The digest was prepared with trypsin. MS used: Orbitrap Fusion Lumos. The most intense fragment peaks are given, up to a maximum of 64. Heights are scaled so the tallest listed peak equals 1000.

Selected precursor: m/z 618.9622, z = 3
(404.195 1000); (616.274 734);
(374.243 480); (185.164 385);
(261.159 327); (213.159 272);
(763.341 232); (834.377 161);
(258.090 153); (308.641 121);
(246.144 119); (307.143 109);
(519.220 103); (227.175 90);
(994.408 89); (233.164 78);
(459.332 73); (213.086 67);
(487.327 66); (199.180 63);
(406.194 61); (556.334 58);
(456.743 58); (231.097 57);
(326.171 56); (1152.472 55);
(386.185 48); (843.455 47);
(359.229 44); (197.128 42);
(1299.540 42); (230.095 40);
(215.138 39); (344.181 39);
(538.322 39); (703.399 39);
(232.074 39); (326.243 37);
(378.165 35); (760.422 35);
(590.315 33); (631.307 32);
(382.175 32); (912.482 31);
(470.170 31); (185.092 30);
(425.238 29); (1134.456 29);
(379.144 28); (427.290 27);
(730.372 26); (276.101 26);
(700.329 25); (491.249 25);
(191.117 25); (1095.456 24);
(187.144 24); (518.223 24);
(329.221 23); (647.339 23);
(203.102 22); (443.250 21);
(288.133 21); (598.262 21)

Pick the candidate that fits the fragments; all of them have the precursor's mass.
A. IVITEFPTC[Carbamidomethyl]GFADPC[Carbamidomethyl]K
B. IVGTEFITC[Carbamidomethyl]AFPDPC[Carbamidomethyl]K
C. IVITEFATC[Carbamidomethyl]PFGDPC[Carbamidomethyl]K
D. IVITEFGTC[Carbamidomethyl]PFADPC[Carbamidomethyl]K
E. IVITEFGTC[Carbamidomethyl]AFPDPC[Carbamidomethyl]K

E, i.e. IVITEFGTC[Carbamidomethyl]AFPDPC[Carbamidomethyl]K. Counting the matched b and y ions gives 10 for A, 13 for B, 10 for C, 14 for D and 18 for E.

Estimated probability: 0.99
Assigned peaks: 307.143 [y2], 404.195 [y3], 519.220 [y4], 616.274 [y5], 308.641 [y5^2+], 763.341 [y6], 382.175 [y6^2+], 834.377 [y7], 994.408 [y8], 1095.456 [y9], 1152.472 [y10], 1299.540 [y11], 213.159 [b2], 326.243 [b3], 427.290 [b4], 556.334 [b5], 703.399 [b6], 760.422 [b7], 386.185 [y3-H2O], 598.262 [y5-H2O], 1134.456 [y10-H2O], 538.322 [b5-H2O], 843.455 [b8-H2O], 185.164 [a2], 185.092 [PD-CO internal], 187.144 [IT-CO internal], 197.128 [IT-H2O internal], 203.102 [TE-CO internal], 213.086 [PD internal], 215.138 [IT internal], 230.095 [PC[Carbamidomethyl]-CO internal], 231.097 [TE internal], 232.074 [C[Carbamidomethyl]A internal], 258.090 [PC[Carbamidomethyl] internal], 326.171 [ITE-H2O internal], 344.181 [ITE internal], 378.165 [TEF internal], 379.144 [C[Carbamidomethyl]AF internal], 443.250 [VITE internal], 470.170 [PDPC[Carbamidomethyl] internal], 491.249 [ITEF internal]